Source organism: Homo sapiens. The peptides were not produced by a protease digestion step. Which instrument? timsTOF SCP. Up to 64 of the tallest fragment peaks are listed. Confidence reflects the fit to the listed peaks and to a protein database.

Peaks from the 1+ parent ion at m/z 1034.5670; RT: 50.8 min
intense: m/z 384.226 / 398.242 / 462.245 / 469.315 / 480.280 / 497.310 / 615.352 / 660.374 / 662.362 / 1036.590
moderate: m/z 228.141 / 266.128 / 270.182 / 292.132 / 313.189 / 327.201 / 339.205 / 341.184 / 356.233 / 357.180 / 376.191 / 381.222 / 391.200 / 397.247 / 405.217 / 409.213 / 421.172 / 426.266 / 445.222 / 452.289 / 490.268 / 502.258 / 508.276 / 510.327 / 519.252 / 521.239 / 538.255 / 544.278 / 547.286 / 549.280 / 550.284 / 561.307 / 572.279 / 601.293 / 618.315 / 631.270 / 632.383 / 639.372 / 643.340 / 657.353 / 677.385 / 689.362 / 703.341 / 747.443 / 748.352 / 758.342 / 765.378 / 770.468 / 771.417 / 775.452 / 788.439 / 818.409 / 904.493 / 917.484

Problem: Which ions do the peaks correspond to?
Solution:
538.26,y4
765.38,y6 +NL
270.18,b3 +AVV
384.23,b4 +N
497.31,b5 +L
660.37,b6 +Y
788.44,b7 +Q
917.48,b8 +E
357.18,y3-18
748.35,y6-17
480.28,b5-17
643.34,b6-17
771.42,b7-17
356.23,a4
469.32,a5
632.38,a6
313.19,int(VVN)
327.20,int(VNL)
391.20,int(NLY)
405.22,int(LYQ)
421.17,int(YQE)
426.27,int(VVNL)
490.27,int(VNLY)
519.25,int(NLYQ)

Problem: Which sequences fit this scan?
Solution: AVVNLYQEV
Conf.: secure, 99%
Also possible: nothing close

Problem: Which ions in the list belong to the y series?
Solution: y4 and y6.